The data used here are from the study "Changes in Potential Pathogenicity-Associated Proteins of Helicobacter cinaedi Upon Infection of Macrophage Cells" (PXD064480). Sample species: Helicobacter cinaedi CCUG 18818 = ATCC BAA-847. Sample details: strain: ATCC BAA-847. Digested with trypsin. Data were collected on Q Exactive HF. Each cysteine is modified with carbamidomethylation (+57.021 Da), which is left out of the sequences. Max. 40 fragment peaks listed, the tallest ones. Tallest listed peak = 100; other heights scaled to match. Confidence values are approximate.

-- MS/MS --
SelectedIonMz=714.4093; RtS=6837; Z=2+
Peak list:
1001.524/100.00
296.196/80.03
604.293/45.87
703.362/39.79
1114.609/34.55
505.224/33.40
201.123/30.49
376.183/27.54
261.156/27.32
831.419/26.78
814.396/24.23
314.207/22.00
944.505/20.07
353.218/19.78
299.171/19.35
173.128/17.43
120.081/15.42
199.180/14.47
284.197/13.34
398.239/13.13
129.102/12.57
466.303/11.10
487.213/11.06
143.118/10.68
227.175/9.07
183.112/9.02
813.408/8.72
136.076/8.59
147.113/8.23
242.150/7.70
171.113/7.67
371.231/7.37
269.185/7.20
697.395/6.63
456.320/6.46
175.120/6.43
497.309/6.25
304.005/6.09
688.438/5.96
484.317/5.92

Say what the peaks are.
y1 at 147.113; y3 at 261.156; y4 at 376.183; y5 at 505.224; y6 at 604.293; y7 at 703.362; y8 at 831.419; y9 at 944.505; y10 at 1001.524; y11 at 1114.609; b2 at 201.123; b3 at 314.207; b5 at 484.317; y1-H2O at 129.102; y5-H2O at 487.213; y8-H2O at 813.408; y8-NH3 at 814.396; b2-H2O at 183.112; b3-H2O at 296.196; b5-H2O at 466.303; a2 at 173.128; a5 at 456.320; internal LG-CO at 143.118; internal LG at 171.113; internal LL-CO at 199.180; internal LL at 227.175; internal LQ at 242.150; internal LLG at 284.197; internal GLQ at 299.171; internal SLLG at 371.231; internal GLQV at 398.239

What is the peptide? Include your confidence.
LSLLGLQVVEDGGK 0.99

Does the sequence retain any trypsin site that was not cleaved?
Count: 0.